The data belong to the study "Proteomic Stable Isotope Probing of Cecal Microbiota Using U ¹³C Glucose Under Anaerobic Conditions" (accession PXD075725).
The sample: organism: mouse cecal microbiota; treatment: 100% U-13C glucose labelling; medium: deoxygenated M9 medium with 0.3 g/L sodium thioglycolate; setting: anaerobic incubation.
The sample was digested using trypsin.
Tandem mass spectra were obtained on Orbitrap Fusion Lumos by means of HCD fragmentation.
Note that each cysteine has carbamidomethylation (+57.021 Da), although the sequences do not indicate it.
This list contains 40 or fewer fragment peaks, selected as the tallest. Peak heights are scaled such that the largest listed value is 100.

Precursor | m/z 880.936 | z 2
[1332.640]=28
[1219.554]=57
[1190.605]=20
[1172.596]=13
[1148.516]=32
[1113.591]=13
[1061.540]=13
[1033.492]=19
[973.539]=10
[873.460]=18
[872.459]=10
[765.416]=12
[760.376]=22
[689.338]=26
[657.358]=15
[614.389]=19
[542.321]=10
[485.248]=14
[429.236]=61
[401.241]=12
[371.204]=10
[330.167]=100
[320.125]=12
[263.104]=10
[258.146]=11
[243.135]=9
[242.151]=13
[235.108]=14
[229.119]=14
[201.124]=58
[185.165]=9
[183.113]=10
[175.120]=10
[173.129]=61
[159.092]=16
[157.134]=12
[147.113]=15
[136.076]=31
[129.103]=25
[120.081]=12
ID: SLEVIADCLAGFNHSK
Confidence: very strong
Explained intensity: 71%
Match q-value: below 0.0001
Annotation: imm(F) (120.08), y1-H2O (129.10), y1 (147.11), a2 (173.13), b2-H2O (183.11), b2 (201.12), internal-EV (229.12), internal-LAG (242.15), internal-LE (243.14), b3 (330.17), y3 (371.20), a4 (401.24), b4 (429.24), y4 (485.25), b5 (542.32), y6 (689.34), y7 (760.38), y8 (873.46), y9 (1033.49), y10 (1148.52), y11 (1219.55), y12 (1332.64)